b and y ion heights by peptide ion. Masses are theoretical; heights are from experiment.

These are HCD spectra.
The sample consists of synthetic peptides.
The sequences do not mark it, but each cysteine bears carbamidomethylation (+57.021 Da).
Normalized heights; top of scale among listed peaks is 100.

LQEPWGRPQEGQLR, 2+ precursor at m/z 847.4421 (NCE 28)
175.119 13 y1
242.150 17 b2
371.193 8 b3
473.283 33 y4
654.325 14 b5
662.349 100 y11 2+
790.900 7 y13 2+
827.437 43 y7
867.447 12 b7
1221.601 27 b10
1519.765 16 b13

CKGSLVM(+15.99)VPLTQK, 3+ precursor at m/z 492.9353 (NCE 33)
147.113 15 y1
275.171 6 y2
289.133 3 b2
293.682 26 y5 2+
323.173 8 b6 2+
376.219 24 y3
396.691 10 b7 2+
433.186 2 b4
466.268 2 y8 2+
489.303 10 y4
546.270 28 b5
586.356 100 y5
645.339 40 b6
685.424 18 y6
792.374 15 b7
832.460 10 y7
891.443 2 b8

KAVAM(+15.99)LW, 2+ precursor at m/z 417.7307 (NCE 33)
185.626 1 b4 2+
200.139 5 b2
205.097 100 y1
259.144 28 b5 2+
299.208 17 b3
318.181 28 y2
370.245 63 b4
465.217 1 y3
517.280 39 b5
536.254 1 y4
630.364 24 b6

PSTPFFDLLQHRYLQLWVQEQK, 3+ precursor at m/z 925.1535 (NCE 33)
147.113 26 y1
185.092 33 b2
275.171 22 y2
532.273 32 y4
631.341 32 y5
814.439 24 y12 2+
817.420 25 y6
1049.066 30 y16 2+
1121.594 25 b18 2+
1122.600 35 y17 2+
1196.134 25 y18 2+
1244.660 100 y19 2+
1627.870 28 y12

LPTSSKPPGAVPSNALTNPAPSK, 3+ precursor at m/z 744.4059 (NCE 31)
147.113 10 y1
211.144 24 b2
234.145 10 y2
312.192 6 b3
331.198 100 y3
399.224 4 b4
402.235 6 y4
468.761 19 b10 2+
486.256 5 b5
499.287 60 y5
518.295 20 b11 2+
566.822 2 b12 2+
598.817 86 y12 2+
610.338 2 b13 2+
613.330 25 y6
614.351 31 b6
648.351 4 y13 2+
702.878 6 b15 2+
711.404 3 b7
714.378 46 y7
759.420 2 b16 2+
808.456 5 b8
809.433 37 y17 2+
809.944 32 b17 2+
827.462 40 y8
865.478 2 b9
898.499 23 y9
916.997 2 y19 2+
936.515 26 b10
960.513 6 y20 2+
999.536 2 b21 2+
1011.037 12 y21 2+
1012.542 28 y10
1035.583 66 b11
1059.563 3 y22 2+
1099.574 30 y11
1196.627 81 y12
1295.695 3 y13
1617.859 7 y17
1618.880 8 b17

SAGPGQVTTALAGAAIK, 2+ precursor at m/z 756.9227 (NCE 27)
147.113 7 y1
159.076 3 b2
216.098 3 b3
260.197 7 y2
313.151 2 b4
331.234 8 y3
370.172 5 b5
402.271 3 y4
459.293 15 y5
498.231 14 b6
530.330 18 y6
572.340 1 y12 2+
597.299 19 b7
643.414 13 y7
649.377 82 y14 2+
677.888 100 y15 2+
698.347 3 b8
713.407 5 y16 2+
714.451 16 y8
799.394 2 b9
815.499 25 y9
870.432 2 b10
916.546 100 y10
983.516 2 b11
1015.615 59 y11
1054.553 2 b12
1111.574 1 b13
1143.673 10 y12
1182.611 1 b14
1200.695 10 y13
1253.648 2 b15
1297.747 3 y14
1354.769 3 y15
1366.733 1 b16

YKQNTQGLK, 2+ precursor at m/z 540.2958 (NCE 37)
147.113 100 y1
260.197 14 y2
292.166 22 b2
317.218 19 y3
546.325 20 y5
660.367 28 y6
788.426 51 y7

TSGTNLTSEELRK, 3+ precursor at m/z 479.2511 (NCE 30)
147.113 25 y1
189.087 35 b2
246.108 3 b3
303.214 6 y2
381.211 7 y6 2+
416.298 13 y3
431.735 14 y7 2+
461.199 7 b5
488.277 13 y8 2+
545.299 22 y9 2+
574.283 4 b6
595.822 23 y10 2+
624.333 100 y11 2+
645.320 6 b12 2+
667.849 72 y12 2+
674.383 16 y5
761.415 64 y6
862.463 68 y7
975.547 8 y8
1089.590 6 y9

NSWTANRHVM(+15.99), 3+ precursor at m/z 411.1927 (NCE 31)
166.053 39 y1
202.082 9 b2
265.122 19 y2
336.666 4 y5 2+
372.185 17 y6 2+
388.162 1 b3
402.181 4 y3
422.708 100 y7 2+
515.748 11 y8 2+
558.282 4 y4
559.264 7 y9 2+
672.325 13 y5
743.362 16 y6
844.409 22 y7

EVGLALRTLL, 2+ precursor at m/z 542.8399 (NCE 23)
132.102 15 y1
229.118 27 b2
245.186 7 y2
286.140 12 b3
343.732 2 y6 2+
346.234 3 y3
399.224 10 b4
400.274 3 y7 2+
420.751 5 b8 2+
428.784 5 y8 2+
470.261 7 b5
477.293 9 b9 2+
478.319 3 y9 2+
502.335 23 y4
583.345 3 b6
615.419 56 y5
686.456 100 y6
739.446 4 b7
799.540 9 y7
840.494 10 b8
856.561 95 y8
953.578 8 b9
955.630 1 y9

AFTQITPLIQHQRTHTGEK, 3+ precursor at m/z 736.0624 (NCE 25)
147.113 5 y1
219.113 12 b2
320.160 5 b3
448.219 8 b4
561.303 5 b5
611.308 4 y10 2+
662.351 3 b6
724.392 12 y12 2+
772.918 57 y13 2+
823.442 100 y14 2+
879.984 79 y15 2+
944.013 31 y16 2+
994.537 36 y17 2+

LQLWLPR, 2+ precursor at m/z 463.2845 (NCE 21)
175.119 1 y1
242.150 70 b2
272.172 12 y2
286.171 1 y4 2+
342.713 3 y5 2+
355.234 16 b3
385.256 12 y3
406.742 7 y6 2+
541.313 4 b4
571.335 39 y4
654.397 2 b5
684.419 100 y5
812.478 4 y6